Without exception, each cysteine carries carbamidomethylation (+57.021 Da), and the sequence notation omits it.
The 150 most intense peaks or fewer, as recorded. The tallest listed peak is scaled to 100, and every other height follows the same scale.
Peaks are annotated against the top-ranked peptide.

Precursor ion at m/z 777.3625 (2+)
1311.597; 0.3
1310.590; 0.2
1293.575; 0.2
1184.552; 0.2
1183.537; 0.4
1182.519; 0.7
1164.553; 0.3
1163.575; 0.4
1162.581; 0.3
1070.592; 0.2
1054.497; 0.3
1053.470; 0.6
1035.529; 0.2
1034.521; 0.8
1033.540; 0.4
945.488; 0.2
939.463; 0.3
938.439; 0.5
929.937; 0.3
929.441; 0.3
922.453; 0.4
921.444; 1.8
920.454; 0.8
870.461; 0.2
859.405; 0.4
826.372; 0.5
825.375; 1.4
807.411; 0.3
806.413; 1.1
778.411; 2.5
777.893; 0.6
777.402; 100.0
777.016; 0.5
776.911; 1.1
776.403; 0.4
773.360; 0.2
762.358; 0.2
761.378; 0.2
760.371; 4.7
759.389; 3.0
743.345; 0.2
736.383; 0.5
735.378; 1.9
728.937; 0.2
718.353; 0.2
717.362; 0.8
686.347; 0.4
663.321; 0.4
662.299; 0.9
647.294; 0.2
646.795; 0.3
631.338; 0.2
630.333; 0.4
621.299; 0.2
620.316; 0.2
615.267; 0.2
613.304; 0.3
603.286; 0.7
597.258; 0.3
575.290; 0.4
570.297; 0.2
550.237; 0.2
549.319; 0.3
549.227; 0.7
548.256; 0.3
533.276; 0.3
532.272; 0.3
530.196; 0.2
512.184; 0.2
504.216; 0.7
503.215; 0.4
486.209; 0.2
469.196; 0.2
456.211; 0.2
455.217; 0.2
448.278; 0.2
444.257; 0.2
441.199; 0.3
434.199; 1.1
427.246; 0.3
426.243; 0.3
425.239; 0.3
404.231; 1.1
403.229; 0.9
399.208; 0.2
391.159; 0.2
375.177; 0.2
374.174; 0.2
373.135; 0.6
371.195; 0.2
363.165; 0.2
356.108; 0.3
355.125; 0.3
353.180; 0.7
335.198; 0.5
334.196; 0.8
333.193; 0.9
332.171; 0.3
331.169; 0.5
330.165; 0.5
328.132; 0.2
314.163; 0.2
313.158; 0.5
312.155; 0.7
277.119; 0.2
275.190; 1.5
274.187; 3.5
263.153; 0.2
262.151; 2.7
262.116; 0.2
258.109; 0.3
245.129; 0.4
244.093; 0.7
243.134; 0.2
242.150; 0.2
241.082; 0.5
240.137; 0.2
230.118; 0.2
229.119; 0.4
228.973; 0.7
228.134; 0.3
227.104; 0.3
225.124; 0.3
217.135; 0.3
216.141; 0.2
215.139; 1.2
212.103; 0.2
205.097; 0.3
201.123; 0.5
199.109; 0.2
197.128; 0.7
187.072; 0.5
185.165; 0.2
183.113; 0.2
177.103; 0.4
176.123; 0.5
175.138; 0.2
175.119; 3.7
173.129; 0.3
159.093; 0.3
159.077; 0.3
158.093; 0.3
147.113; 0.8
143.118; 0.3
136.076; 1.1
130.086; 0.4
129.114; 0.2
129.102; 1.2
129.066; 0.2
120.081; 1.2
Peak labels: {"175.119": "y1", "735.378": "y6", "806.413": "y7", "921.444": "y8", "1034.521": "y9", "1163.575": "y10", "187.072": "b2", "244.093": "b3", "391.159": "b4", "158.093": "y1-17", "620.316": "y5-18", "621.299": "y5-17", "717.362": "y6-18", "718.353": "y6-17", "159.077": "a2", "363.165": "a4", "240.137": "int(APA)", "120.081": "imm(F)", "129.114": "imm(R)", "136.076": "imm(Y)", "176.123": "y1 M+1", "736.383": "y6 M+1", "807.411": "y7 M+1", "922.453": "y8 M+1", "1035.529": "y9 M+1"}
Peptide: GEGFEIN[Deamidated]APAYTQR
Reliability: 99%
Alternative assignments: none in contention
Modified residues: deamidation on N7
Precursor error: -3.4 ppm
Explained intensity: 10%
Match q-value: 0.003

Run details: Sample conditions: organism: Metallosphaera javensis; material: whole cells; treatment: none (host monoculture). enzyme=trypsin. These are HCD spectra acquired on Orbitrap Exploris 480.